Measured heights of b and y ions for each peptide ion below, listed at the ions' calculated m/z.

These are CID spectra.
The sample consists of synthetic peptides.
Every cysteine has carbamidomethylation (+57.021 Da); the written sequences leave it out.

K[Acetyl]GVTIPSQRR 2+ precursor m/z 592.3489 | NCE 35
- {"mz": 175.119, "i": 17} <y1>
- {"mz": 228.134, "i": 34} <b2>
- {"mz": 271.171, "i": 2} <b5^2>
- {"mz": 322.185, "i": 15} <y5^2>
- {"mz": 327.203, "i": 88} <b3>
- {"mz": 331.220, "i": 4} <y2>
- {"mz": 378.727, "i": 12} <y6^2>
- {"mz": 427.243, "i": 6} <b8^2>
- {"mz": 428.250, "i": 28} <b4>
- {"mz": 429.251, "i": 21} <y7^2>
- {"mz": 459.279, "i": 5} <y3>
- {"mz": 478.785, "i": 29} <y8^2>
- {"mz": 505.293, "i": 4} <b9^2>
- {"mz": 507.296, "i": 18} <y9^2>
- {"mz": 541.334, "i": 25} <b5>
- {"mz": 546.311, "i": 7} <y4>
- {"mz": 643.363, "i": 100} <y5>
- {"mz": 725.419, "i": 2} <b7>
- {"mz": 756.448, "i": 16} <y6>
- {"mz": 853.478, "i": 1} <b8>
- {"mz": 857.495, "i": 16} <y7>
- {"mz": 956.564, "i": 4} <y8>
- {"mz": 1009.579, "i": 61} <b9>
- {"mz": 1013.585, "i": 4} <y9>

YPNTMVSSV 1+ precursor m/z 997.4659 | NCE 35
- {"mz": 375.166, "i": 5} <b3>
- {"mz": 476.214, "i": 11} <b4>
- {"mz": 522.259, "i": 1} <y5>
- {"mz": 607.254, "i": 28} <b5>
- {"mz": 623.307, "i": 3} <y6>
- {"mz": 706.323, "i": 100} <b6>
- {"mz": 737.350, "i": 3} <y7>
- {"mz": 793.355, "i": 24} <b7>
- {"mz": 834.403, "i": 9} <y8>
- {"mz": 880.387, "i": 17} <b8>

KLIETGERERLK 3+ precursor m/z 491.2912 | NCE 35
- {"mz": 351.224, "i": 2} <y5^2>
- {"mz": 494.780, "i": 2} <y8^2>
- {"mz": 559.302, "i": 9} <y9^2>
- {"mz": 606.838, "i": 3} <b10^2>
- {"mz": 615.844, "i": 60} <y10^2>
- {"mz": 672.386, "i": 100} <y11^2>

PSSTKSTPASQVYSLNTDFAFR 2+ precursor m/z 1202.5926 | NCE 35
- {"mz": 373.172, "i": 5} <b4>
- {"mz": 393.224, "i": 2} <y3>
- {"mz": 501.267, "i": 20} <b5>
- {"mz": 540.293, "i": 59} <y4>
- {"mz": 588.299, "i": 5} <b6>
- {"mz": 655.320, "i": 7} <y5>
- {"mz": 689.346, "i": 27} <b7>
- {"mz": 756.367, "i": 14} <y6>
- {"mz": 857.436, "i": 7} <b9>
- {"mz": 858.423, "i": 5} <y15^2>
- {"mz": 870.410, "i": 34} <y7>
- {"mz": 908.947, "i": 2} <y16^2>
- {"mz": 944.468, "i": 7} <b10>
- {"mz": 952.463, "i": 2} <y17^2>
- {"mz": 983.495, "i": 18} <y8>
- {"mz": 1070.526, "i": 45} <y9>
- {"mz": 1072.527, "i": 25} <b11>
- {"mz": 1110.550, "i": 23} <y20^2>
- {"mz": 1115.537, "i": 5} <b21^2>
- {"mz": 1154.066, "i": 7} <y21^2>
- {"mz": 1171.595, "i": 50} <b12>
- {"mz": 1233.590, "i": 43} <y10>
- {"mz": 1332.658, "i": 23} <y11>
- {"mz": 1334.659, "i": 27} <b13>
- {"mz": 1421.691, "i": 5} <b14>
- {"mz": 1460.717, "i": 9} <y12>
- {"mz": 1534.775, "i": 16} <b15>
- {"mz": 1547.749, "i": 18} <y13>
- {"mz": 1618.786, "i": 5} <y14>
- {"mz": 1715.839, "i": 100} <y15>
- {"mz": 1749.865, "i": 2} <b17>
- {"mz": 1816.886, "i": 14} <y16>
- {"mz": 1864.892, "i": 14} <b18>
- {"mz": 1903.918, "i": 18} <y17>

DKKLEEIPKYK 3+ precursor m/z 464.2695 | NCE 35
- {"mz": 147.113, "i": 4} <y1>
- {"mz": 243.158, "i": 4} <b4^2>
- {"mz": 244.129, "i": 6} <b2>
- {"mz": 268.166, "i": 21} <y4^2>
- {"mz": 307.679, "i": 4} <b5^2>
- {"mz": 310.176, "i": 9} <y2>
- {"mz": 324.708, "i": 16} <y5^2>
- {"mz": 372.224, "i": 14} <b3>
- {"mz": 389.229, "i": 14} <y6^2>
- {"mz": 428.742, "i": 31} <b7^2>
- {"mz": 438.271, "i": 10} <y3>
- {"mz": 453.750, "i": 4} <y7^2>
- {"mz": 477.269, "i": 3} <b8^2>
- {"mz": 485.308, "i": 6} <b4>
- {"mz": 510.292, "i": 15} <y8^2>
- {"mz": 535.324, "i": 100} <y4>
- {"mz": 541.316, "i": 9} <b9^2>
- {"mz": 574.340, "i": 35} <y9^2>
- {"mz": 614.351, "i": 18} <b5>
- {"mz": 622.848, "i": 16} <b10^2>
- {"mz": 638.387, "i": 4} <y10^2>
- {"mz": 648.408, "i": 6} <y5>
- {"mz": 743.393, "i": 14} <b6>
- {"mz": 777.451, "i": 4} <y6>
- {"mz": 856.477, "i": 11} <b7>
- {"mz": 906.493, "i": 1} <y7>
- {"mz": 1019.577, "i": 3} <y8>

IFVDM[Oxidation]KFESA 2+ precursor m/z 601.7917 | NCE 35
- {"mz": 177.087, "i": 6} <y2>
- {"mz": 261.160, "i": 43} <b2>
- {"mz": 306.130, "i": 2} <y3>
- {"mz": 360.228, "i": 9} <b3>
- {"mz": 375.696, "i": 1} <b6^2>
- {"mz": 449.231, "i": 2} <b7^2>
- {"mz": 453.198, "i": 3} <y4>
- {"mz": 471.715, "i": 24} <y8^2>
- {"mz": 475.255, "i": 10} <b4>
- {"mz": 513.752, "i": 25} <b8^2>
- {"mz": 545.250, "i": 24} <y9^2>
- {"mz": 557.268, "i": 49} <b9^2>
- {"mz": 581.293, "i": 11} <y5>
- {"mz": 622.291, "i": 6} <b5>
- {"mz": 728.328, "i": 21} <y6>
- {"mz": 750.385, "i": 5} <b6>
- {"mz": 843.355, "i": 56} <y7>
- {"mz": 897.454, "i": 10} <b7>
- {"mz": 942.424, "i": 100} <y8>
- {"mz": 1026.496, "i": 46} <b8>
- {"mz": 1089.492, "i": 5} <y9>

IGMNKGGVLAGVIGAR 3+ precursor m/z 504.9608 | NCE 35
- {"mz": 171.113, "i": 2} <b2>
- {"mz": 175.119, "i": 5} <y1>
- {"mz": 208.634, "i": 2} <y4^2>
- {"mz": 246.156, "i": 11} <y2>
- {"mz": 258.169, "i": 3} <y5^2>
- {"mz": 272.649, "i": 2} <b5^2>
- {"mz": 286.679, "i": 1} <y6^2>
- {"mz": 301.160, "i": 1} <b6^2>
- {"mz": 302.153, "i": 10} <b3>
- {"mz": 303.178, "i": 63} <y3>
- {"mz": 322.198, "i": 9} <y7^2>
- {"mz": 329.671, "i": 2} <b7^2>
- {"mz": 379.205, "i": 15} <b8^2>
- {"mz": 416.262, "i": 49} <y4>
- {"mz": 428.274, "i": 2} <y9^2>
- {"mz": 435.747, "i": 20} <b9^2>
- {"mz": 471.265, "i": 96} <b10^2>
- {"mz": 485.296, "i": 38} <y11^2>
- {"mz": 515.330, "i": 17} <y5>
- {"mz": 544.291, "i": 4} <b5>
- {"mz": 549.343, "i": 61} <y12^2>
- {"mz": 572.352, "i": 77} <y6>
- {"mz": 601.313, "i": 8} <b6>
- {"mz": 606.365, "i": 100} <y13^2>
- {"mz": 634.363, "i": 30} <b14^2>
- {"mz": 643.389, "i": 33} <y7>
- {"mz": 658.334, "i": 5} <b7>
- {"mz": 669.882, "i": 4} <b15^2>
- {"mz": 671.885, "i": 9} <y14^2>
- {"mz": 700.396, "i": 8} <y15^2>
- {"mz": 756.473, "i": 2} <y8>
- {"mz": 757.403, "i": 16} <b8>
- {"mz": 870.487, "i": 6} <b9>
- {"mz": 941.524, "i": 1} <b10>
- {"mz": 998.545, "i": 2} <b11>
- {"mz": 1097.679, "i": 1} <y12>

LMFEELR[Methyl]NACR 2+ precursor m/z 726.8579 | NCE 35
- {"mz": 245.132, "i": 13} <b2>
- {"mz": 335.150, "i": 17} <y2>
- {"mz": 345.677, "i": 9} <y5^2>
- {"mz": 392.200, "i": 15} <b3>
- {"mz": 402.219, "i": 71} <y6^2>
- {"mz": 406.187, "i": 43} <y3>
- {"mz": 466.740, "i": 38} <y7^2>
- {"mz": 467.247, "i": 50} <b7^2>
- {"mz": 520.230, "i": 100} <y4>
- {"mz": 521.243, "i": 13} <b4>
- {"mz": 524.268, "i": 26} <b8^2>
- {"mz": 531.261, "i": 14} <y8^2>
- {"mz": 559.787, "i": 13} <b9^2>
- {"mz": 604.796, "i": 46} <y9^2>
- {"mz": 650.285, "i": 20} <b5>
- {"mz": 670.316, "i": 67} <y10^2>
- {"mz": 690.346, "i": 77} <y5>
- {"mz": 763.370, "i": 13} <b6>
- {"mz": 803.430, "i": 19} <y6>
- {"mz": 932.473, "i": 5} <y7>
- {"mz": 933.486, "i": 21} <b7>
- {"mz": 1047.529, "i": 25} <b8>
- {"mz": 1061.516, "i": 7} <y8>
- {"mz": 1118.566, "i": 35} <b9>
- {"mz": 1208.584, "i": 2} <y9>
- {"mz": 1278.597, "i": 43} <b10>

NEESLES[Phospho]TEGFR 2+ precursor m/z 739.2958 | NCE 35
- {"mz": 244.093, "i": 64} <b2>
- {"mz": 322.187, "i": 16} <y2>
- {"mz": 373.135, "i": 57} <b3>
- {"mz": 379.209, "i": 81} <y3>
- {"mz": 388.652, "i": 10} <y6^2>
- {"mz": 453.174, "i": 2} <y7^2>
- {"mz": 460.167, "i": 36} <b4>
- {"mz": 508.251, "i": 61} <y4>
- {"mz": 553.232, "i": 12} <y9^2>
- {"mz": 573.251, "i": 27} <b5>
- {"mz": 609.299, "i": 28} <y5>
- {"mz": 617.753, "i": 37} <y10^2>
- {"mz": 682.274, "i": 57} <y11^2>
- {"mz": 702.294, "i": 93} <b6>
- {"mz": 776.297, "i": 100} <y6>
- {"mz": 905.340, "i": 69} <y7>
- {"mz": 970.340, "i": 21} <b8>
- {"mz": 1018.424, "i": 54} <y8>
- {"mz": 1099.383, "i": 22} <b9>
- {"mz": 1105.456, "i": 89} <y9>
- {"mz": 1156.404, "i": 9} <b10>
- {"mz": 1234.499, "i": 27} <y10>
- {"mz": 1303.473, "i": 23} <b11>